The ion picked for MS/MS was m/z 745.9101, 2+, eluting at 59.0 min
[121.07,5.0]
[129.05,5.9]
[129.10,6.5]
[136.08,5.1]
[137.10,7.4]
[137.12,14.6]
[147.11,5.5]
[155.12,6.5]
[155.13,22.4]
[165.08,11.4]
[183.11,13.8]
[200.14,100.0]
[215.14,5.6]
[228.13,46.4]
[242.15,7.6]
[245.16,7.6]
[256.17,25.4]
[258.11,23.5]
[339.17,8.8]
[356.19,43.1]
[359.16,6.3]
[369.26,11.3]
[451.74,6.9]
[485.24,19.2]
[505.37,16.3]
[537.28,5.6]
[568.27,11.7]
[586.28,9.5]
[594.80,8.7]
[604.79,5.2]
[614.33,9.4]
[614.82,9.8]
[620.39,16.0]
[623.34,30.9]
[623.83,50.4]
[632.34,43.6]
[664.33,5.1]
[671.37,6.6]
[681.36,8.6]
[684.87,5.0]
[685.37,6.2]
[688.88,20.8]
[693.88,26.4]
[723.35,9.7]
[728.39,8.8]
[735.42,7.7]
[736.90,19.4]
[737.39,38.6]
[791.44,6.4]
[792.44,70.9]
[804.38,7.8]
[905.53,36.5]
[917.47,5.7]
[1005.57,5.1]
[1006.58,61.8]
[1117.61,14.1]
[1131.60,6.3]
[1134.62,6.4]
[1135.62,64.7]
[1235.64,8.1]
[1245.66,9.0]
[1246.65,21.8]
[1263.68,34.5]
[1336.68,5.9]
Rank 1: NLQETLGDDK(+8)LTK(+8) - 99%
Modifications: a heavy SILAC label on K10 and a heavy SILAC label on K13 | Molecular formula: C50[13C]12H107N13[15N]4O24 | Calculated mass: 1489.7959 Da | Mass error: +6.5 ppm | Explained intensity: 81% | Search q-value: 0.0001 | Protein match: Tyrosine--tRNA ligase (TyrRS, Q9VV60) | Position in protein: 16-28 | Residues the ladder does not order: none
Annotated peaks: 155.13 y1, 256.17 y2, 369.26 y3, 505.37 y4, 620.39 y5, 735.42 y6, 792.44 y7, 905.53 y8, 1006.58 y9, 1135.62 y10, 1263.68 y11, 632.34 y11++, 688.88 y12++, 228.13 b2, 356.19 b3, 485.24 b4, 586.28 b5, 1235.64 b11, 1336.68 b12, 137.12 y1-H2O, 1117.61 y10-H2O, 1245.66 y11-H2O, 1246.65 y11-NH3, 623.34 y11-H2O++, 623.83 y11-NH3++, 339.17 b3-NH3, 568.27 b5-H2O, 681.36 b6-H2O, 200.14 a2, 736.90 precursor-H2O++, 737.39 precursor-NH3++, 215.14 internal TL, 242.15 internal LQ, 258.11 internal QE, 359.16 internal QET

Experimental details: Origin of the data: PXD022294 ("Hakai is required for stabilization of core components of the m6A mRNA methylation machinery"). Origin (species): Drosophila melanogaster. Digested with trypsin. Recorded with HCD fragmentation (instrument: Q Exactive Plus).